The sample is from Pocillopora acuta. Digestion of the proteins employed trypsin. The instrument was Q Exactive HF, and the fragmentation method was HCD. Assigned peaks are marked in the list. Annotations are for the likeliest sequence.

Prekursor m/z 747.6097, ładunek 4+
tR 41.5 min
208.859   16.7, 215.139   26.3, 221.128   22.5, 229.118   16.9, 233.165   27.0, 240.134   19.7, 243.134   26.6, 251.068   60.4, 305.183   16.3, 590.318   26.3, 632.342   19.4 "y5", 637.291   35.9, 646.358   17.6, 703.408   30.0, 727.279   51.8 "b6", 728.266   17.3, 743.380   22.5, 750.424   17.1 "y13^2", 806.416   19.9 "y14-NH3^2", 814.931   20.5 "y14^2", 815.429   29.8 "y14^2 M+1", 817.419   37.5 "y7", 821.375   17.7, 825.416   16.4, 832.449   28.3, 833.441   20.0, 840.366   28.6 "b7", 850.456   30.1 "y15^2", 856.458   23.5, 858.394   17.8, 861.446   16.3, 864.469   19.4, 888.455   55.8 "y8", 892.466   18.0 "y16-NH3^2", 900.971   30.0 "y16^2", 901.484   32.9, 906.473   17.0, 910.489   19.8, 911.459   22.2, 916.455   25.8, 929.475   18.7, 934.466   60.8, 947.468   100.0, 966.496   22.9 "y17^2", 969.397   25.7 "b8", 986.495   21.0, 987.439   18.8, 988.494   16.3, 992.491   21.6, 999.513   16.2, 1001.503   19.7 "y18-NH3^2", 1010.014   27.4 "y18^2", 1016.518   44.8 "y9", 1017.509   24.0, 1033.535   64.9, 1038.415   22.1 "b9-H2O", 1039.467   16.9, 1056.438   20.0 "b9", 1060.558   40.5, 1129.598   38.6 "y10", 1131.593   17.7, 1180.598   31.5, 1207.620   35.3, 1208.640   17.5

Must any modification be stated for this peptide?
No.

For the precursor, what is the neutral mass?
Neutral mass: 2986.410 Da; formula: (m/z − 1.00728) × 4.

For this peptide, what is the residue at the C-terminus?
It is arginine (R).

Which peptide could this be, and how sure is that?
#1 HSMNEQLESMTAEIEKLQAANSELQR (99%)

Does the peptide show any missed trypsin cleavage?
1 missed: after K16.

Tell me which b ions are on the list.
b6, b7, b8 and b9.

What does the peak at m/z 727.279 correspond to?
What appears at m/z 727.279 is b6, namely the first 6 residues (HSMNEQ), charge 1+.

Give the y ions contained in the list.
y5, y7, y8, y9, y10, y13, y14, y15, y16, y17 and y18.